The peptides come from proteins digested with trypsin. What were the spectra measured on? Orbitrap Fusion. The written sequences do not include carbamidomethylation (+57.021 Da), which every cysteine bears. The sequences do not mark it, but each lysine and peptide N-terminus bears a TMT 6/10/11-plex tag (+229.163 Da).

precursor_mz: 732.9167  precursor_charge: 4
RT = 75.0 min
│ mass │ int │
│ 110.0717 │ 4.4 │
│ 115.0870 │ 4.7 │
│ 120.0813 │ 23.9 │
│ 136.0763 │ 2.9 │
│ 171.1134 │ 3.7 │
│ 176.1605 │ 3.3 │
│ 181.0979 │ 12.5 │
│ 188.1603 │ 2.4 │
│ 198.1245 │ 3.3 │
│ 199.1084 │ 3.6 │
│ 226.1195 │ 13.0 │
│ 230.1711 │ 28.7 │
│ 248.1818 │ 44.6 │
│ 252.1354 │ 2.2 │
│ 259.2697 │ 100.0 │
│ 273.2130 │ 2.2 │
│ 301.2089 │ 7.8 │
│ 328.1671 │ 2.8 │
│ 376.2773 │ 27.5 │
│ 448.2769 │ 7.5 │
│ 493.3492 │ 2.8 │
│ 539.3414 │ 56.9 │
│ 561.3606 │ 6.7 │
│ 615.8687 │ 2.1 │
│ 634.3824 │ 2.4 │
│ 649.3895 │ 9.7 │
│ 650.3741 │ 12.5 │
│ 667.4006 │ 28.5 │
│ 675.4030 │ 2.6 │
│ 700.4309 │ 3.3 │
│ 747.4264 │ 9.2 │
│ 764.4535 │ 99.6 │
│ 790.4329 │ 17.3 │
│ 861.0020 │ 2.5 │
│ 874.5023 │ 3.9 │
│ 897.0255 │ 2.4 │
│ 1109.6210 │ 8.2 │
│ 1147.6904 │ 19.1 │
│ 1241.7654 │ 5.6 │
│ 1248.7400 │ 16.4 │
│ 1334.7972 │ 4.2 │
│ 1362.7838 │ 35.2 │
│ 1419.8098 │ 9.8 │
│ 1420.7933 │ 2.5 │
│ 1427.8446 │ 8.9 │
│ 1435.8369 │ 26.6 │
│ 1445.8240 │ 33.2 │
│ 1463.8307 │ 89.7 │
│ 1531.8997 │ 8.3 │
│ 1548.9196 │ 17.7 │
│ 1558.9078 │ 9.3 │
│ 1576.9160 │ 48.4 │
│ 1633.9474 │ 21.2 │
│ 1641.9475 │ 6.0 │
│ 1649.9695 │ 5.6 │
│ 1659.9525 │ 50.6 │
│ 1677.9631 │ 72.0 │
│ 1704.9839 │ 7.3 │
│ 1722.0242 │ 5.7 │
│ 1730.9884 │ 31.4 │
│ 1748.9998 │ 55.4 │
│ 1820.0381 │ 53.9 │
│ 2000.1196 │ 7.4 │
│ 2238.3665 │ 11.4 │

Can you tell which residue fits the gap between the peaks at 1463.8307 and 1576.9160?
A difference of 113.0853 is observed; it matches leucine or isoleucine (L/I), residue mass 113.0841.

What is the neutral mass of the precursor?
It is 2927.638 Da, since (m/z − 1.00728) × 4 gives that value.

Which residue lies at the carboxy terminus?
Lysine (K).

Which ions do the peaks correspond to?
immonium F 120.0813, immonium Y 136.0763, internal PT-CO 171.1134, internal PT-H2O 181.0979, internal PQ-CO 198.1245, internal PT 199.1084, internal PQ 226.1195, cleaved tag 230.1711, a1 273.2130, b1 301.2089, y1 376.2773, b2 448.2769, y2 539.3414, b3 561.3606, b7-H2O++ 615.8687, y3-H2O 649.3895, y3-NH3 650.3741, y3 667.4006, b4 675.4030, y4-NH3 747.4264, y4 764.4535, b5 790.4329, y7 1109.6210, b6 1147.6904, b7 1248.7400, b8 1362.7838, a9 1435.8369, b9-H2O 1445.8240, b9 1463.8307, a10 1548.9196, b10-H2O 1558.9078, b10 1576.9160, a11 1649.9695, b11-H2O 1659.9525, b11 1677.9631, b12-H2O 1730.9884, b12 1748.9998, b13 1820.0381, b15-H2O 2000.1196

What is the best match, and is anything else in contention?
AFLNDKTNTITAAPTFPQYK
Conf.: 0.99

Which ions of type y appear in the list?
y1, y2, y3, y4 and y7.

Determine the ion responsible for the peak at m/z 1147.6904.
m/z 1147.6904 is identified as b6, representing the first 6 residues (AFLNDK), charge 1+.